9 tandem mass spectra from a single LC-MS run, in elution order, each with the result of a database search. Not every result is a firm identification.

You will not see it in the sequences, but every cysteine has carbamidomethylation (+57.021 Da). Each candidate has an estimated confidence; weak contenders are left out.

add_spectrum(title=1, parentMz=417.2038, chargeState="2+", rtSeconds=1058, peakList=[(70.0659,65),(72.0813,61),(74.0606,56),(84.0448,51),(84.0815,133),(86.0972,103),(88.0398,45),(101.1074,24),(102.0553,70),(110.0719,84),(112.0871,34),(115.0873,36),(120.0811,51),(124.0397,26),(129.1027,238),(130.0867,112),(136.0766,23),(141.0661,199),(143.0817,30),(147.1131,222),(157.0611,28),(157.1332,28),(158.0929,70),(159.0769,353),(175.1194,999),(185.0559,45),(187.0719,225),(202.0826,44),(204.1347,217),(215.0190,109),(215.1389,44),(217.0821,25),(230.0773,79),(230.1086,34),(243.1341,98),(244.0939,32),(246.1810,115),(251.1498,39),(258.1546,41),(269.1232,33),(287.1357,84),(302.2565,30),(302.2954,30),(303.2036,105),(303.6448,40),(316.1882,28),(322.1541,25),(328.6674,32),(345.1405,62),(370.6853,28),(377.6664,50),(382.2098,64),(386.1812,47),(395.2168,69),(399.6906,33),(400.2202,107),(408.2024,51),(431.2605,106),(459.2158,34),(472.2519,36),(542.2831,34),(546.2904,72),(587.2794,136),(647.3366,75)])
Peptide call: GETDGAVGK 0.90
Modified residues: none
Chemical formula: C33H56N10O15
Calculated mass: 832.3927 Da
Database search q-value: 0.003
Measured neutral mass: 832.393 Da
Assigned peaks: 72.0813 -> immonium V, 74.0606 -> immonium T, 84.0448 -> immonium E-H2O, 84.0815 -> immonium K-NH3, 88.0398 -> immonium D, 101.1074 -> immonium K, 102.0553 -> immonium E, 129.1027 -> y1-H2O, 130.0867 -> y1-NH3, 147.1131 -> y1, 159.0769 -> a2, 187.0719 -> b2, 204.1347 -> y2, 244.0939 -> int. DGA, 303.2036 -> y3, 345.1405 -> int. TDGA, 408.2024 -> precursor-H2O 2+, 431.2605 -> y5, 546.2904 -> y6, 647.3366 -> y7

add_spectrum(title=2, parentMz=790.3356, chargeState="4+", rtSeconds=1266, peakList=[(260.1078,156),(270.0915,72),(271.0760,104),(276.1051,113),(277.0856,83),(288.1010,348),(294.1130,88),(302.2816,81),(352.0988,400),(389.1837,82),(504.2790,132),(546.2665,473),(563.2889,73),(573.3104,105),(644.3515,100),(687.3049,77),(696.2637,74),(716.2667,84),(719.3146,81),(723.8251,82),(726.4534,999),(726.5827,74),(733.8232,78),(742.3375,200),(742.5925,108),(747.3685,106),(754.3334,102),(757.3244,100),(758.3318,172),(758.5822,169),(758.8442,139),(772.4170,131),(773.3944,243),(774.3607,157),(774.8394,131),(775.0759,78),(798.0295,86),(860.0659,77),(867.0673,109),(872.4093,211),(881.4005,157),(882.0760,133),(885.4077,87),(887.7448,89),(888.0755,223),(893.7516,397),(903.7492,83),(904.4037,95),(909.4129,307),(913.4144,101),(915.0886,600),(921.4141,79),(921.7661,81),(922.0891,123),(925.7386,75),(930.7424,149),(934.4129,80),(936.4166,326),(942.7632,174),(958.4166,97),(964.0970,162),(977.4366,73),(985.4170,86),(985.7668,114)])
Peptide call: no peptide assigned
Measured neutral mass: 3157.313 Da

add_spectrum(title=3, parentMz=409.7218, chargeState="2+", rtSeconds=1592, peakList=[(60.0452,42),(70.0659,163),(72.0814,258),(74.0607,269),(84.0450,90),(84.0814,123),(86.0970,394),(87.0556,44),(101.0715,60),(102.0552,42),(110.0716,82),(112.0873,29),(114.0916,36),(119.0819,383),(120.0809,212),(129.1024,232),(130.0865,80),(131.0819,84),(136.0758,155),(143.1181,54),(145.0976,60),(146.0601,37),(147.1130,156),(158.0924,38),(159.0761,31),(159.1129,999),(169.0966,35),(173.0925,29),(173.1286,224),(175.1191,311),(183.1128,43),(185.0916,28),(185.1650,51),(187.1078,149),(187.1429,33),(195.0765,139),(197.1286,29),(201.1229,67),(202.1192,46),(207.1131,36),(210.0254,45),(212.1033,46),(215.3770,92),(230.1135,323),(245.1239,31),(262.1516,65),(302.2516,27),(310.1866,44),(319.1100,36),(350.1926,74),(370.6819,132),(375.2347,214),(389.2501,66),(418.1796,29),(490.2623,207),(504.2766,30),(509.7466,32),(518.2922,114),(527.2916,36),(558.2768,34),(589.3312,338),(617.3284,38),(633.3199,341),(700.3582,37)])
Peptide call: TQVDLSR 0.90
Modified residues: none
Chemical formula: C33H59N11O13
Calculated mass: 817.4294 Da
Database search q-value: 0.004
Measured neutral mass: 817.429 Da
Assigned peaks: 60.0452 -> immonium S, 72.0814 -> immonium V, 74.0607 -> a1, 84.0450 -> immonium Q-NH3, 86.0970 -> immonium L/I, 101.0715 -> immonium Q, 112.0873 -> immonium R-NH3, 158.0924 -> y1-NH3, 175.1191 -> y1, 202.1192 -> a2, 212.1033 -> b2-H2O, 230.1135 -> b2, 245.1239 -> y2-NH3, 262.1516 -> y2, 350.1926 -> y6-H2O 2+, 375.2347 -> y3, 490.2623 -> y4, 589.3312 -> y5, 700.3582 -> y6-NH3

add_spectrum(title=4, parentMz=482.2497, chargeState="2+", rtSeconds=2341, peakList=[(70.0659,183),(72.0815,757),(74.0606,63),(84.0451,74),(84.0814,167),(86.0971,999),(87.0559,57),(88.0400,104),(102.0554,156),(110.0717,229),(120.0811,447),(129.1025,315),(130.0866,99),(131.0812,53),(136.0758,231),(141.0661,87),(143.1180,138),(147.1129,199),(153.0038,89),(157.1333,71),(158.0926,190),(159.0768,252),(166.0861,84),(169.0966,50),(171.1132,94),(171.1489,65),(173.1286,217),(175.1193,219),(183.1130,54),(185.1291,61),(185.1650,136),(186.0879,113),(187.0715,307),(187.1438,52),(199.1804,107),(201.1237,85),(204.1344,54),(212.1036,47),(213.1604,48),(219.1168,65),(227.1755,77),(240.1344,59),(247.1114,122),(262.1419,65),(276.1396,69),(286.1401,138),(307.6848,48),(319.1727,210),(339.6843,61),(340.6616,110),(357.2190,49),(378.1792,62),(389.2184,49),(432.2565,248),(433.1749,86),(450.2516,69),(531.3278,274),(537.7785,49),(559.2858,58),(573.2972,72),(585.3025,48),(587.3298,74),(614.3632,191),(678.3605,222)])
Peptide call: DAVM(+15.99)VIGSR 0.85
Modified residues: oxidation on M4
Chemical formula: C39H70N12O14S
Calculated mass: 962.4855 Da
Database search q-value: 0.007
Measured neutral mass: 962.485 Da
Assigned peaks: 72.0815 -> immonium V, 86.0971 -> immonium L/I, 88.0400 -> a1, 143.1180 -> int. AV-CO, 158.0926 -> y1-NH3, 159.0768 -> a2, 171.1132 -> int. AV, 175.1193 -> y1, 185.1650 -> int. VI-CO, 187.0715 -> b2, 213.1604 -> int. VI, 219.1168 -> int. VM(+15.99)-CO, 247.1114 -> int. VM(+15.99), 286.1401 -> b3, 307.6848 -> y6-CH4SO 2+, 319.1727 -> y3, 339.6843 -> y6 2+, 357.2190 -> y7-CH4SO 2+, 389.2184 -> y7 2+, 432.2565 -> y4, 433.1749 -> b4, 450.2516 -> precursor-CH4SO 2+, 531.3278 -> y5, 614.3632 -> y6-CH4SO, 678.3605 -> y6

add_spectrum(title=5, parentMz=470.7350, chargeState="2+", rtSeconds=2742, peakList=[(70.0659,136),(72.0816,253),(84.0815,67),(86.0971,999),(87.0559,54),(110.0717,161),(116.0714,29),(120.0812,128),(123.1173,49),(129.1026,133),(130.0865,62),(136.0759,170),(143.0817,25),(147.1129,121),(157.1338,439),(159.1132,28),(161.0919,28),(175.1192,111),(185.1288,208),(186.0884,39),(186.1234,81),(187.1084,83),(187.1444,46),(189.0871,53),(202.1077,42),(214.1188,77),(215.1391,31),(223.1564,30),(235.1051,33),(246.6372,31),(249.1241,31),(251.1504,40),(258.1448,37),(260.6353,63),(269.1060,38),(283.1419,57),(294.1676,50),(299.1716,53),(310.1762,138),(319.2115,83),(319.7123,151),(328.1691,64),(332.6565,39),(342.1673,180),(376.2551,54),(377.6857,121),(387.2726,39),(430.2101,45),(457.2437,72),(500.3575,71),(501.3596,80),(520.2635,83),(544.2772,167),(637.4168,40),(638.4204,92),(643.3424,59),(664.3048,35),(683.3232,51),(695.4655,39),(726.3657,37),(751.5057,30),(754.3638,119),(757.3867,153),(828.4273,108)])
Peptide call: unassigned
Measured neutral mass: 939.455 Da
Several fragments fit a peptide of similar m/z: LANVSFYK, charge 2, m/z 471.26; its peaks: 147.1129 -> y1, 185.1288 -> b2, 299.1716 -> b3, 310.1762 -> y2, 457.2437 -> y3, 544.2772 -> y4, 643.3424 -> y5, 757.3867 -> y6, 828.4273 -> y7

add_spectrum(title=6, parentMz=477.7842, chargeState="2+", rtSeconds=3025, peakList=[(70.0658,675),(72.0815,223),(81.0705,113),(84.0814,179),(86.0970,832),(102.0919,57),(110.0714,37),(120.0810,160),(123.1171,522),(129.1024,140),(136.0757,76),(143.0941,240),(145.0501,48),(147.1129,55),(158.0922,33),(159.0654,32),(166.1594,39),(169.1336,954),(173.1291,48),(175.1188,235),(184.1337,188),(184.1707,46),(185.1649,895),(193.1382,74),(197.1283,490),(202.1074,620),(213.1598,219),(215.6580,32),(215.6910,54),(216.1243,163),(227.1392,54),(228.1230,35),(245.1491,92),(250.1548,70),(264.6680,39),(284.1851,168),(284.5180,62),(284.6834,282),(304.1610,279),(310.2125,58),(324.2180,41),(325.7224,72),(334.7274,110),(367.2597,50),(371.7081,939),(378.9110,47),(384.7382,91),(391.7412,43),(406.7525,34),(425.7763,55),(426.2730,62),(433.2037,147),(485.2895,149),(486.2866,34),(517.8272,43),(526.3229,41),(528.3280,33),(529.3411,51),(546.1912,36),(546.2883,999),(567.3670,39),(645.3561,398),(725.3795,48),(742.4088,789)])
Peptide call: LVPVLEER 0.95
Modified residues: none
Chemical formula: C43H75N11O13
Calculated mass: 953.5546 Da
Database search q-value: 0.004
Measured neutral mass: 953.554 Da
Assigned peaks: 70.0658 -> immonium P, 72.0815 -> immonium V, 86.0970 -> immonium L/I, 158.0922 -> y1-NH3, 169.1336 -> int. VP-CO, 175.1188 -> y1, 185.1649 -> a2, 197.1283 -> int. VP, 213.1598 -> b2, 304.1610 -> y2, 310.2125 -> b3, 371.7081 -> y6 2+, 433.2037 -> y3, 546.2883 -> y4, 645.3561 -> y5, 725.3795 -> y6-NH3, 742.4088 -> y6

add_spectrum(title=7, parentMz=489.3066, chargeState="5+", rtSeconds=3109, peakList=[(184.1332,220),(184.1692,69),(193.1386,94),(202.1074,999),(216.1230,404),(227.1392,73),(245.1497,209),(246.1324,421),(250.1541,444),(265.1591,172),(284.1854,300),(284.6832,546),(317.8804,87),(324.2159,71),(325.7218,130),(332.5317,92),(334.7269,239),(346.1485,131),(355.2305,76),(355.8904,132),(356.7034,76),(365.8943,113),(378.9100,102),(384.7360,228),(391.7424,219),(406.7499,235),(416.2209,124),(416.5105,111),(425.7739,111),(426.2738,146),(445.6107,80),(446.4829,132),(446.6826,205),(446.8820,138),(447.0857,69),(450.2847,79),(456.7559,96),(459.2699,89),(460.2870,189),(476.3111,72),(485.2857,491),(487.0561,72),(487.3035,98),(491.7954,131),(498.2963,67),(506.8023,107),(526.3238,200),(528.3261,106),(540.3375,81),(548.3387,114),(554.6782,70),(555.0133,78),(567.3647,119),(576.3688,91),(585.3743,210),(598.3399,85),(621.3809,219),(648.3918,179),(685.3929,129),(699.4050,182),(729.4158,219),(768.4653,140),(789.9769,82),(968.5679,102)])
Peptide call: no peptide assigned
Measured neutral mass: 2441.497 Da

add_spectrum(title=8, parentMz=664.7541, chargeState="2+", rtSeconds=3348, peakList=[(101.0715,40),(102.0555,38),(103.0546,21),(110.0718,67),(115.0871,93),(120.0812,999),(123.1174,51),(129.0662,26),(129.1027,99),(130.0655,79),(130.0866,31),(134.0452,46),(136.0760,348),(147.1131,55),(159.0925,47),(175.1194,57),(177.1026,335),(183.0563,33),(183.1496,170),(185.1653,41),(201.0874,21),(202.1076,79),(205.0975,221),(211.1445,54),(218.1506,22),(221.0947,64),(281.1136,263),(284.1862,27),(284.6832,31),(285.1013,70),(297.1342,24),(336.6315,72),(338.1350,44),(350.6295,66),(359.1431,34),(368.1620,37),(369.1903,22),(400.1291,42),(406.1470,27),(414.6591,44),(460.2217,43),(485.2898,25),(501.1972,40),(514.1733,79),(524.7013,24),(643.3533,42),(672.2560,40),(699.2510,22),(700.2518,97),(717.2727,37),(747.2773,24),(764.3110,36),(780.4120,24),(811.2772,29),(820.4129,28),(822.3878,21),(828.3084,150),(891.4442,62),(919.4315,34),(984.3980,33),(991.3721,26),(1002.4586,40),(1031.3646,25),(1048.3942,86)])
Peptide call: no confident match
Measured neutral mass: 1327.494 Da

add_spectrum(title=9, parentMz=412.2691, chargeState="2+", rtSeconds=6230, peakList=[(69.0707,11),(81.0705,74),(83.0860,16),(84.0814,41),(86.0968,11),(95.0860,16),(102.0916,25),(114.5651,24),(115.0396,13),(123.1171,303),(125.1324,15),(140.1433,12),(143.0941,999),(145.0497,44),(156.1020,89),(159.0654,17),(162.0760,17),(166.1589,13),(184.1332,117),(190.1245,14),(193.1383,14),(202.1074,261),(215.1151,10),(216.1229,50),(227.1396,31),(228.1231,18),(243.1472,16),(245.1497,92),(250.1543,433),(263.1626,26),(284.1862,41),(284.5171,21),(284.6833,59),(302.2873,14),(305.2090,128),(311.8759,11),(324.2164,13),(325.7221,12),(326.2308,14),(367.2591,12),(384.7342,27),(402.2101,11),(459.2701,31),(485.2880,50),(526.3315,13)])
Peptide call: no confident match
Measured neutral mass: 822.524 Da

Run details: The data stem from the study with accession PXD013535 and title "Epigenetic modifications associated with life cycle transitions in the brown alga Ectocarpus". The biological material was derived from Ectocarpus siliculosus. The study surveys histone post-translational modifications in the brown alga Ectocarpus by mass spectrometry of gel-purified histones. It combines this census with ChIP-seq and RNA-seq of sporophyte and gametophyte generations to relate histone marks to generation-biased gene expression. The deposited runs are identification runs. Sample details: strain: Ec32; material: histones from isolated nuclei; extract: acid-extracted histones, SDS-PAGE gel band, protease digest. The sample was digested using trypsin. Peptides were fragmented with HCD and the spectra were recorded on Q Exactive HF-X.